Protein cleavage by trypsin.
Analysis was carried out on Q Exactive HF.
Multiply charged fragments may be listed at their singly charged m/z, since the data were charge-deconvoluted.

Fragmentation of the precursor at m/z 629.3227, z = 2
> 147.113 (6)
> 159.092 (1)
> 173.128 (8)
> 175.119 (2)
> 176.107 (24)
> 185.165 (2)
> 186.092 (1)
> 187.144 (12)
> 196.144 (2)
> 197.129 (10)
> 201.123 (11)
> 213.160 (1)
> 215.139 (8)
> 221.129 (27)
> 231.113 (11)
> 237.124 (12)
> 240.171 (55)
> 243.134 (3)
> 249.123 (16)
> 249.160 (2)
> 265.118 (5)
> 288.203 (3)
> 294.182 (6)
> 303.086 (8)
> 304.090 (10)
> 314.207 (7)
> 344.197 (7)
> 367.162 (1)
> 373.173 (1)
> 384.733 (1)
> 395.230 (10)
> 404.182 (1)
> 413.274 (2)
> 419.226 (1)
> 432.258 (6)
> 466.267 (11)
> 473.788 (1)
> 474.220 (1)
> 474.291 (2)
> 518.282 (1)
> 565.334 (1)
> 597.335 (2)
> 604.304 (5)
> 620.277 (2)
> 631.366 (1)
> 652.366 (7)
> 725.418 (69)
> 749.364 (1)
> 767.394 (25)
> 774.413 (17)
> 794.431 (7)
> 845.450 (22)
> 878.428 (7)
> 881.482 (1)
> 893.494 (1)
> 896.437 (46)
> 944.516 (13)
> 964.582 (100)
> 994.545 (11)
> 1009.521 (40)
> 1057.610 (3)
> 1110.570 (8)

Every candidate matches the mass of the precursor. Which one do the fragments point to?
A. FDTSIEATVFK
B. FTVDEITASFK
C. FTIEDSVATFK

Answer: C
Matched b and y ions by option: 4 for A, 5 for B and 11 for C.

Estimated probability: 99%
Ion assignments: y(1) = 147.113, a(2) = 221.129, b(2)-H2O = 231.113, b(2) = 249.123, y(2) = 294.182, b(3)-H2O = 344.197, internal DSVA = 373.173, y(3) = 395.230, internal VATF = 419.226, y(4) = 466.267, y(5) = 565.334, y(6) = 652.366, y(7) = 767.394, y(8)-H2O = 878.428, y(8) = 896.437, y(9) = 1009.521, y(10) = 1110.570